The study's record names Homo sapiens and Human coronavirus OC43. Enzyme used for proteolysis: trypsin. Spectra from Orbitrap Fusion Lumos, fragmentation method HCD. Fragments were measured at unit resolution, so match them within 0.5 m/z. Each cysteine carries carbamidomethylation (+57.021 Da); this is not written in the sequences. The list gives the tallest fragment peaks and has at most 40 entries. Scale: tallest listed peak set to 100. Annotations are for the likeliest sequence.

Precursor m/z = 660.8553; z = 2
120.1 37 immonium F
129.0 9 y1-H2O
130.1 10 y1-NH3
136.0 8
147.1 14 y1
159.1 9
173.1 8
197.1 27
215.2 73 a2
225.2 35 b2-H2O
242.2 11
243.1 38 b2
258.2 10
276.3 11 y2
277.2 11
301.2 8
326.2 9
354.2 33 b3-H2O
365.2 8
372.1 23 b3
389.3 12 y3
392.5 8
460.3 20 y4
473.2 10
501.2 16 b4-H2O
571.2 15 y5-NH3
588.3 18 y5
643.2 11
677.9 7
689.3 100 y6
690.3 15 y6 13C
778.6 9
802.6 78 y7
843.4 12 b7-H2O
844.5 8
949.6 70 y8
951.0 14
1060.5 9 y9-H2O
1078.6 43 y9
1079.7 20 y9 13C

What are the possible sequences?
ELEFLTQALEK, secure

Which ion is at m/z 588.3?
m/z 588.3 is y5: the last 5 residues (QALEK), charge 1+.

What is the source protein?
Tubulin epsilon and delta complex protein 2 (TEDC2, Q7L2K0, Homo sapiens), residues 76 to 86.

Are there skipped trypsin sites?
The peptide contains none.

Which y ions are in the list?
y1, y2, y3, y4, y5, y6, y7, y8 and y9.